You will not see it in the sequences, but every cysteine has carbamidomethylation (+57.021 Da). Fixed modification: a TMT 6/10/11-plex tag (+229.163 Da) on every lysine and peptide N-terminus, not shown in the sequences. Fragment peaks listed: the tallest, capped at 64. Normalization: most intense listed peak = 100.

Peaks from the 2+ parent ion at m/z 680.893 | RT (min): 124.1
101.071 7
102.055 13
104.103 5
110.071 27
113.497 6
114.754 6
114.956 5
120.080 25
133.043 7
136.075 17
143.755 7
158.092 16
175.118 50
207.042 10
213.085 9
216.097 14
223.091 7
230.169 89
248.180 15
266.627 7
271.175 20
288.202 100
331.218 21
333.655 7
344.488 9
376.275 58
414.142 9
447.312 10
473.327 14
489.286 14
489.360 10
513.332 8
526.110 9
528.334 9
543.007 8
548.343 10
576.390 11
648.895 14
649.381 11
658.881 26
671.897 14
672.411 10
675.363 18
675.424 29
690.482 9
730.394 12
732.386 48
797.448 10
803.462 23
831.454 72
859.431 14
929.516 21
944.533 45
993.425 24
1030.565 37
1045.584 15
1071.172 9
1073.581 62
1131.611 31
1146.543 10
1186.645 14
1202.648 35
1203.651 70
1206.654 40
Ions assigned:
| m/z | ion |
|---|---|
| 175.118 | y1 +R |
| 288.202 | y2 +I |
| 929.516 | y8 |
| 1030.565 | y9 +T |
| 331.218 | b1 +T |
| 489.286 | b3 +TG |
| 675.363 | b4 +W |
| 732.386 | b5 +G |
| 831.454 | b6 +V |
| 944.533 | b7 +L |
| 1073.581 | b8 +E |
| 158.092 | y1-NH3 |
| 271.175 | y2-NH3 |
| 803.462 | a6 |
| 1045.584 | a8 |
| 102.055 | immonium E |
| 230.169 | tag ion |
Best candidate: TTGWGVLEIR [99%]
Modifications: only the fixed ones
Formula: C59[13C]4H102N15[15N]O17
Intensity explained: 48%
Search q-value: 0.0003
Organism: Felis catus
Precursor neutral mass: 1359.771 Da
Residues whose order the peaks leave open: none

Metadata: Sampled organism(s): Felis catus. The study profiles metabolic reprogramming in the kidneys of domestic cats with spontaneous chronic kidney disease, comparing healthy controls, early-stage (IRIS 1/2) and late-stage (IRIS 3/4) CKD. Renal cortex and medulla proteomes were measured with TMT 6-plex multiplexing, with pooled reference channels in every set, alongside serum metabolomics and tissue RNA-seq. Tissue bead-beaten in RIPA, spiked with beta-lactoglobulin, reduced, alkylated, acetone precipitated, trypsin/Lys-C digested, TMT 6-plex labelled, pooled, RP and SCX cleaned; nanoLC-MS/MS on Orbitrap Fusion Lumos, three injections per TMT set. Experimental condition: material: kidney cortex. Digestion protease: trypsin. Spectra from Orbitrap Fusion Lumos.